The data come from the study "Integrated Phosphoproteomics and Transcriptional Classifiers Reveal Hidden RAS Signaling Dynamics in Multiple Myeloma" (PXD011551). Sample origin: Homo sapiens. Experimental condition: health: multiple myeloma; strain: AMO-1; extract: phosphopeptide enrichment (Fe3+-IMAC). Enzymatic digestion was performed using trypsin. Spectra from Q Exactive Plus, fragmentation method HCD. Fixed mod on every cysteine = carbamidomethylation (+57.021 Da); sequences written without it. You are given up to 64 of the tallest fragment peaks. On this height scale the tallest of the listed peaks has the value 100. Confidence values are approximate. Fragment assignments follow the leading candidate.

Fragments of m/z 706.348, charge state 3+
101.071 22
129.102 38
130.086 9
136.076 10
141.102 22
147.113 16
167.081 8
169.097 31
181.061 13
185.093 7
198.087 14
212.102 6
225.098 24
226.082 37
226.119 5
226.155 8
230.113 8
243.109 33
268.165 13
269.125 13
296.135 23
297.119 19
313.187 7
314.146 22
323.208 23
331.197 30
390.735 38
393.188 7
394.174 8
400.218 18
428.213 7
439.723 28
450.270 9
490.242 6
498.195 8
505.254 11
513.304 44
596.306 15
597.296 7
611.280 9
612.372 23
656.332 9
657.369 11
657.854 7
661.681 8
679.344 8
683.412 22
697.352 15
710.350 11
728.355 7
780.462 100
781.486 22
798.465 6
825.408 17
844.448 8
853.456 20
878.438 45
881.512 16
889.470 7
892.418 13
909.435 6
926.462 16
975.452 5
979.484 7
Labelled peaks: y1 +K at 147.113, y3 +PS at 331.197, y4 +S[Phospho] at 498.195, y5 +L at 611.280, y6 +V at 710.350, y8 +PA at 878.438, y8^2+ at 439.723, y9 +T at 979.484, y9^2+ at 490.242, b2 +QN at 243.109, b3 +A at 314.146, b9 at 909.435, y1-H2O at 129.102, y1-NH3 at 130.086, y3-H2O at 313.187, y4-H3PO4 at 400.218, y5-H3PO4 at 513.304, y6-H3PO4 at 612.372, y7-H3PO4 at 683.412, y8-H3PO4 at 780.462, y8-H3PO4^2+ at 390.735, y9-H3PO4 at 881.512, y17-H3PO4^2+ at 853.456, b2-H2O at 225.098, b2-NH3 at 226.082, b3-H2O at 296.135, b3-NH3 at 297.119, b4-H2O at 393.188, b4-NH3 at 394.174, b9-NH3 at 892.418, a1 at 101.071, AP-CO internal at 141.102, PS-H2O internal at 167.081, AP internal at 169.097, PS internal at 185.093, TQ-H2O internal at 212.102, PK internal at 226.155, TQ internal at 230.113, PAV internal at 268.165, PPK internal at 323.208, TQTP internal at 428.213, PPKGTD internal at 596.306
Best candidate: QNAPPKGTDTQTPAVLS[Phospho]PSK
Confidence in the match: very strong
Mods: phosphorylation on S17 | Molecular formula: C87H146N25O34P | Calculated monoisotopic mass: 2116.0202 Da | Explained intensity: 79% | Cleavages seen: 10 of 19 | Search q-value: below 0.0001 | Protein match: 28S rRNA (cytosine(4447)-C(5))-methyltransferase (NOP2, P46087) | Stretches of unproven order: Q1-N2, P4-D9, T10-Q11, P13-A14, P18-S19